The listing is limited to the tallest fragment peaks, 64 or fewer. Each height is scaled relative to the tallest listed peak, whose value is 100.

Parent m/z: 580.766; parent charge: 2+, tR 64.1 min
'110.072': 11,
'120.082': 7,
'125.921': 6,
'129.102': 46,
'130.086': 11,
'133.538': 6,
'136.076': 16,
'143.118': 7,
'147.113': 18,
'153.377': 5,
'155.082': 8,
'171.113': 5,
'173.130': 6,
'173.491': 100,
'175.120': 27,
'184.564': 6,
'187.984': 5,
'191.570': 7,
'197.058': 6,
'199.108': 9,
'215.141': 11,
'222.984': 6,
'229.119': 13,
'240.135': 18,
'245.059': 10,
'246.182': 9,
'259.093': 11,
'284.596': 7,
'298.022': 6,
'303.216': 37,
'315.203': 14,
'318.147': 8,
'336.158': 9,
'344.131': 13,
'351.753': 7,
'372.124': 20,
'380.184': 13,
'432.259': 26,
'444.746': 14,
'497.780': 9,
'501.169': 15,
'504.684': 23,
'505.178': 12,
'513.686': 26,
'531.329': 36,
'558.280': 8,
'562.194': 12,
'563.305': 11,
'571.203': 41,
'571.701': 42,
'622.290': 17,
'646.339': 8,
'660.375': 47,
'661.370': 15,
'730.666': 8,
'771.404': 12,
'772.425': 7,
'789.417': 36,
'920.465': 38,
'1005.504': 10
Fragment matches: 660.375 -> y5+; 303.216 -> y2+; 789.417 -> y6+; 531.329 -> y4+; 175.120 -> y1+; 432.259 -> y3+; 372.124 -> b3+; 501.169 -> b4+; 444.746 -> y7++; 344.131 -> a3+; 771.404 -> y6-H2O+; 245.059 -> a2+
Rank 1: (-17.03)-QC(+58.01)VEEVEKR, probability 99%
Modified residues: cyclisation to pyroglutamate on the N-terminus and carboxymethylation on C2 | Formula: C47H77N13O19S | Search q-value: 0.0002 | Protein's organism: Homo sapiens | Precursor neutral mass: 1159.517 Da | Order not fixed by the main ion series: Q1-C2

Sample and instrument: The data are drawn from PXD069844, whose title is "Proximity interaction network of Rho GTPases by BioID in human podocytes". The sample was prepared from Homo sapiens. Sample details: material: immortalized podocytes, streptavidin pulldown; treatment: BioID bait Rac1; genotype: wild type. Protein cleavage by trypsin. Acquisition instrument: Orbitrap Fusion.